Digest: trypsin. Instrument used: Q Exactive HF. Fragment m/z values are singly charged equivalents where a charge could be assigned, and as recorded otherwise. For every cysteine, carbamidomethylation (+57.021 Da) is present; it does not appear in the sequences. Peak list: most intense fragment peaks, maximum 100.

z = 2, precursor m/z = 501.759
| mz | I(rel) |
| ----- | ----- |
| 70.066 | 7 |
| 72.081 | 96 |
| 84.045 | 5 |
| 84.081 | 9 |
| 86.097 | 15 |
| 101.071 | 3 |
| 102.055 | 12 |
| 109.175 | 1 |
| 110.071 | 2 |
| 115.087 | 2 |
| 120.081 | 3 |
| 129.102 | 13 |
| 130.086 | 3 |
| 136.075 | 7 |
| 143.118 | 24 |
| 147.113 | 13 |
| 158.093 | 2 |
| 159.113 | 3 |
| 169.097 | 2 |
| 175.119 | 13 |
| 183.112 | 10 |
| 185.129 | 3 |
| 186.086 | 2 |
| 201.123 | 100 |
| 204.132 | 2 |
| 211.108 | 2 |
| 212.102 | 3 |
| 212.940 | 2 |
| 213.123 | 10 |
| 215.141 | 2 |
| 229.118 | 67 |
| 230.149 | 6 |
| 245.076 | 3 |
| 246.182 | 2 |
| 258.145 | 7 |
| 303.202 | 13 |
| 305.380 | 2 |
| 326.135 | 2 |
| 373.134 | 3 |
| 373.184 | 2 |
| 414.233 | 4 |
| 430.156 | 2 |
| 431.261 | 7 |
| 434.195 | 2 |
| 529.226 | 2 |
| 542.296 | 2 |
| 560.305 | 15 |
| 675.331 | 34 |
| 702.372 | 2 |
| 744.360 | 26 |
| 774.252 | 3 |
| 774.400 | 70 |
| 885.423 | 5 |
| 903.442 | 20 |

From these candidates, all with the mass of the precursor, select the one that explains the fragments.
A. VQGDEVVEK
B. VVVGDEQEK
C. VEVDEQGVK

C (VEVDEQGVK). Totals of matched b and y ions: 3 for A, 2 for B and 9 for C.

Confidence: high
Peak identities:
- Imm-V, 72.08
- Imm-E-H2O, 84.05
- Imm-K-NH3, 84.08
- Imm-Q, 101.07
- Imm-E, 102.06
- y1-H2O, 129.10
- y1-NH3, 130.09
- y1, 147.11
- int(QG-CO), 158.09
- int(QG), 186.09
- a2, 201.12
- b2-H2O, 211.11
- b2, 229.12
- int(DE), 245.08
- y2, 246.18
- y3, 303.20
- int(DEQ), 373.13
- y4-NH3, 414.23
- int(DEQG), 430.16
- y4, 431.26
- y5-H2O, 542.30
- y5, 560.31
- y6, 675.33
- y7, 774.40
- y8, 903.44